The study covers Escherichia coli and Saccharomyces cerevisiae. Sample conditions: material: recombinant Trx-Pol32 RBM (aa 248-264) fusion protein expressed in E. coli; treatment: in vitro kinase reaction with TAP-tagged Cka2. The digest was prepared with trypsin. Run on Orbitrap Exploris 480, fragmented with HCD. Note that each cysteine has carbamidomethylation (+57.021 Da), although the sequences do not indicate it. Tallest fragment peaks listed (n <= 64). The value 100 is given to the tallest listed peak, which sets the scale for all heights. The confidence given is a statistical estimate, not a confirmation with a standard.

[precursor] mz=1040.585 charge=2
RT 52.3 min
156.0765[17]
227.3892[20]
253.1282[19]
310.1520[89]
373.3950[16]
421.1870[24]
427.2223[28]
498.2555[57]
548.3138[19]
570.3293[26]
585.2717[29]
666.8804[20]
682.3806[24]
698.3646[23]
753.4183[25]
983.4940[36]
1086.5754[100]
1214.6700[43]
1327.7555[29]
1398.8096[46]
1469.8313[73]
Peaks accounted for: 427.22 is b4 | 498.26 is b5 | 682.38 is b7 | 753.42 is b8 | 1086.58 is y10 | 1214.67 is y11 | 1327.76 is y12 | 1398.81 is y13 | 1469.83 is y14
Call: PSLEAIAALKPDLIIADSSR 90%
PTMs: none; Molecular formula: C92H158N24O30; Theoretical neutral mass: 2079.1576 Da; Backbone bonds with an ion: 7 of 19; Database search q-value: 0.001; Protein: Fe(3+) dicitrate-binding periplasmic protein FecB (fecB, P15028); Observed mass: 2079.155 Da; Specificity: one end was not made by the enzyme; Stretches of unproven order: P1-E4, P11-R20